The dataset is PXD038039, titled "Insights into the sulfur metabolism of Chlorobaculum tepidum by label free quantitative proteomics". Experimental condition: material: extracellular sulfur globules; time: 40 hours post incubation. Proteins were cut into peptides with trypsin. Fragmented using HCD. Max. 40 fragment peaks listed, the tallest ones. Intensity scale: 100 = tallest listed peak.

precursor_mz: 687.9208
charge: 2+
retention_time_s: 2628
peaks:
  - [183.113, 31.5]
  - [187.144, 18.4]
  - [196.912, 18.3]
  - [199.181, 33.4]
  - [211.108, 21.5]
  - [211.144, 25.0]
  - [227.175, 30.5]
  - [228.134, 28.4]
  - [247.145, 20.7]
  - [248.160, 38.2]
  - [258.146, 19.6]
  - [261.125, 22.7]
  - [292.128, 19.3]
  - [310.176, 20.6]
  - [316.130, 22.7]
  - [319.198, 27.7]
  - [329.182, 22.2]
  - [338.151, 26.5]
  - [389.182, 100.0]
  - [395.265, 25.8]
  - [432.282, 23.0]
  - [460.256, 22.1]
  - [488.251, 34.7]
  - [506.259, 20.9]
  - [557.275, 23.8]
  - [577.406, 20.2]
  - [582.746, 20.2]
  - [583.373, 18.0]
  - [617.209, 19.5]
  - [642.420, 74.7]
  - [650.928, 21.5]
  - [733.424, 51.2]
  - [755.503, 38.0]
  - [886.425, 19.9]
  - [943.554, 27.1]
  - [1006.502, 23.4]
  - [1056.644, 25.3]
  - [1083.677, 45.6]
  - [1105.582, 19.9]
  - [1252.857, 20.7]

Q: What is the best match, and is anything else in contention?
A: KYSQLIPILATK (confidence 0.99)

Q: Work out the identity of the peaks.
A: y2 (248.160), y3 (319.198), internal-SQL (329.182), internal-PILA (395.265), y4 (432.282), y6 (642.420), b6 (733.424), y7 (755.503), b8 (943.554), b9 (1056.644), y10 (1083.677)

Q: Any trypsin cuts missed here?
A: No cut occurred after K1, so the count is 1.

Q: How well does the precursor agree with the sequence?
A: The computed m/z is 687.9214; the error is therefore -0.9 ppm.

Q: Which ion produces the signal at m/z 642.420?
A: That peak, m/z 642.420, is y6: the last 6 residues (PILATK), charge 1+.